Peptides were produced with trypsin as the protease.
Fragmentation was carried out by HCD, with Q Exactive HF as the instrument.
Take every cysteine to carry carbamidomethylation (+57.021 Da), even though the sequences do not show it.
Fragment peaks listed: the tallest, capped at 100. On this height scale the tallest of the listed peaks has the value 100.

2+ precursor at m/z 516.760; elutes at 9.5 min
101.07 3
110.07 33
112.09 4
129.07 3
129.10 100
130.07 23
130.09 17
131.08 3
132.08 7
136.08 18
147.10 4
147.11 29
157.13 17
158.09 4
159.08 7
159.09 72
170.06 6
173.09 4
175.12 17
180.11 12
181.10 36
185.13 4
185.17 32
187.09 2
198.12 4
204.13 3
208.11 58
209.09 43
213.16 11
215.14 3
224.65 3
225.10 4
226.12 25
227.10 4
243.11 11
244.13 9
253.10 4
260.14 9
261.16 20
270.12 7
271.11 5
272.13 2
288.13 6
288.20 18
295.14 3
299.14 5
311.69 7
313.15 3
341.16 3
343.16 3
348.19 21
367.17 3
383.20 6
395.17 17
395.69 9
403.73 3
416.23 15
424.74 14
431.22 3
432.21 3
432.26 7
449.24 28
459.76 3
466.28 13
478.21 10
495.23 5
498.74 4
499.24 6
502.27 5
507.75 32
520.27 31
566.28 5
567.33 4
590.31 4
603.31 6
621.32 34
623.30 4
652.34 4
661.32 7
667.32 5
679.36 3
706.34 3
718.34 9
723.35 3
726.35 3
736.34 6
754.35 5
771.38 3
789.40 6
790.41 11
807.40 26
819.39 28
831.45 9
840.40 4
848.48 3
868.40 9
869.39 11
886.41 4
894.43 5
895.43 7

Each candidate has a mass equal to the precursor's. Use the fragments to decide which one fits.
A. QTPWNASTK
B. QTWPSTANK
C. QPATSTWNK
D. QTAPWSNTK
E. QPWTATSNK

E, sequence QPWTATSNK. b and y ions matched to peaks: 3 for A, 4 for B, 5 for C, 3 for D and 9 for E.

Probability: 0.99
Interpreted peaks:
- 101.07: a1
- 129.10: y1-H2O
- 130.09: y1-NH3
- 147.11: y1
- 159.09: imm(W)
- 173.09: internal TA
- 198.12: a2
- 208.11: b2-H2O
- 209.09: b2-NH3
- 226.12: b2
- 244.13: y2-NH3
- 260.14: internal WT-CO
- 261.16: y2
- 270.12: internal WT-H2O
- 288.13: internal WT
- 348.19: y3
- 395.17: b3-NH3
- 395.69: y7-NH3^2+
- 431.22: y4-H2O
- 432.21: y4-NH3
- 449.24: y4
- 495.23: b4-H2O
- 502.27: y5-H2O
- 507.75: parent-H2O^2+
- 520.27: y5
- 566.28: b5-H2O
- 603.31: y6-H2O
- 621.32: y6
- 667.32: b6-H2O
- 754.35: b7-H2O
- 807.40: y7
- 868.40: b8-H2O
- 886.41: b8